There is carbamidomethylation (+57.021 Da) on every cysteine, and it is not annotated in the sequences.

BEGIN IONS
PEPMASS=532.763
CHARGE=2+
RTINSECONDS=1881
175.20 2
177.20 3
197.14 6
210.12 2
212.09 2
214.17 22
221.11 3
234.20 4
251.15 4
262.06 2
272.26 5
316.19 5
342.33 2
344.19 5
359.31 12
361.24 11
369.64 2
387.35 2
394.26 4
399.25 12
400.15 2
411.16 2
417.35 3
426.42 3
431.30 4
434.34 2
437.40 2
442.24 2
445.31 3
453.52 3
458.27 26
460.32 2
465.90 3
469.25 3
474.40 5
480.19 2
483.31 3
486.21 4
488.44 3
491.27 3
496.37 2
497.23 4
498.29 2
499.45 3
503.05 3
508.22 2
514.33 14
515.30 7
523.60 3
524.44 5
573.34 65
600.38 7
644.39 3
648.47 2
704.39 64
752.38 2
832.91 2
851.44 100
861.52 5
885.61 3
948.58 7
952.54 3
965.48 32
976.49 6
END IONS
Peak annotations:
- y1, 175.20
- y2, 272.26
- y3, 359.31
- y4, 458.27
- y5, 573.34
- y6, 704.39
- y7, 851.44
- y8, 965.48
- b2, 214.17
- b3, 361.24
- b2-NH3, 197.14
- b3-NH3, 344.19
Putative IDs:
- VNFMDVSPR: 99%
Elemental formula: C46H73N13O14S; Theoretical neutral mass: 1063.5121 Da; Matched intensity: 65%; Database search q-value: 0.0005; Observed mass: 1063.511 Da; Order not fixed by the main ion series: none

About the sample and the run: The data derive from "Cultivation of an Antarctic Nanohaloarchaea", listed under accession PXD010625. Sample conditions: run type: fraction series; organism: Candidatus Nanohaloarchaeum antarcticus with Halorubrum lacusprofundi (enrichment co-culture); material: cells (whole cell protein extract); extract: SDS-PAGE gel slice, in-gel trypsin digest; fraction: gel slice 175-315 kDa. The sample was digested using trypsin. What were the spectra measured on? Orbitrap Fusion Lumos. Low-resolution MS/MS; allow 0.5 m/z on fragment masses.